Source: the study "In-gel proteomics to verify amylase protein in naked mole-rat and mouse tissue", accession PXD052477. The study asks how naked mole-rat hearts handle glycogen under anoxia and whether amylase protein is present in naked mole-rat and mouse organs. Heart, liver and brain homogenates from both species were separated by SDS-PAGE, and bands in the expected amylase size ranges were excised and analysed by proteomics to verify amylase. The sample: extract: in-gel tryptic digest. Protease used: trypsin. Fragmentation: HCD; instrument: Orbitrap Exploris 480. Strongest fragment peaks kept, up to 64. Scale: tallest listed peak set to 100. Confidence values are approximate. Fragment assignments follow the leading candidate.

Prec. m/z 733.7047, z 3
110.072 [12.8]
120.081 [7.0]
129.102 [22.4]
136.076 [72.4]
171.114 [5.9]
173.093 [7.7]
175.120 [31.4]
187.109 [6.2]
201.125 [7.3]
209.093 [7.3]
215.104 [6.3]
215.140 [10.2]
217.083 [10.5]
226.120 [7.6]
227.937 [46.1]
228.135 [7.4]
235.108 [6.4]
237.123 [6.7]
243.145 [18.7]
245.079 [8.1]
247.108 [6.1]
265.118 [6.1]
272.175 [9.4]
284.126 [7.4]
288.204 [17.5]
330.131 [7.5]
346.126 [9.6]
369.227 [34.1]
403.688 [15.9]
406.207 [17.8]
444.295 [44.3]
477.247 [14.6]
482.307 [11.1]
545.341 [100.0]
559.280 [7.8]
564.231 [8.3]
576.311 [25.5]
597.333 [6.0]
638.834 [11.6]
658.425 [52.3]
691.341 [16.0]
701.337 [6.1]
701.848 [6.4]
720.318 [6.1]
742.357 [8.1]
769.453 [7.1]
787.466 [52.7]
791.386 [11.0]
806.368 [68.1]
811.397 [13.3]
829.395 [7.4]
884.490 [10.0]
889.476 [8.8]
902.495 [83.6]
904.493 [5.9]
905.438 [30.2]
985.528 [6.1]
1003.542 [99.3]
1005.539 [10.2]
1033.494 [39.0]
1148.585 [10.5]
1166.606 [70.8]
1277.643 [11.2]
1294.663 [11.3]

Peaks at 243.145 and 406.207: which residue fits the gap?
A difference of 163.062 is observed; it matches tyrosine (Y), residue mass 163.063.

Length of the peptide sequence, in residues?
19 residues in total.

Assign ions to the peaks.
y(1) +R 175.120, y(2) +L 288.204, y(4) +GV 444.295, y(5) +T 545.341, y(6) +I 658.425, y(7) +E 787.466, y(8) +D 902.495, y(9) +T 1003.542, y(10) +Y 1166.606, y(11) +Q 1294.663, b(2) +NK 243.145, b(3) +Y 406.207, b(4) +A 477.247, b(5) +V 576.311, b(6) +D 691.341, b(7) +D 806.368, b(7)²⁺ 403.688, b(8) +V 905.438, b(9) +Q 1033.494, y(7)-H2O 769.453, y(8)-H2O 884.490, y(9)-H2O 985.528, y(10)-H2O 1148.585, y(11)-NH3 1277.643, y(11)-H2O²⁺ 638.834, b(2)-NH3 226.120, AV internal 171.114, VD-CO internal 187.109, VD internal 215.104, IT internal 215.140, TD internal 217.083, VQ internal 228.135, YA internal 235.108, YT-CO internal 237.123, DE internal 245.079, YT-H2O internal 247.108, YT internal 265.118, VDD internal 330.131, TDE internal 346.126, Imm-Y 136.076

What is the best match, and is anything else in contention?
NKYAVDDVQYTDEITGVLR, 99%

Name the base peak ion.
The identity of the m/z 545.341 peak is y(5): the last 5 residues (TGVLR), charge 1+.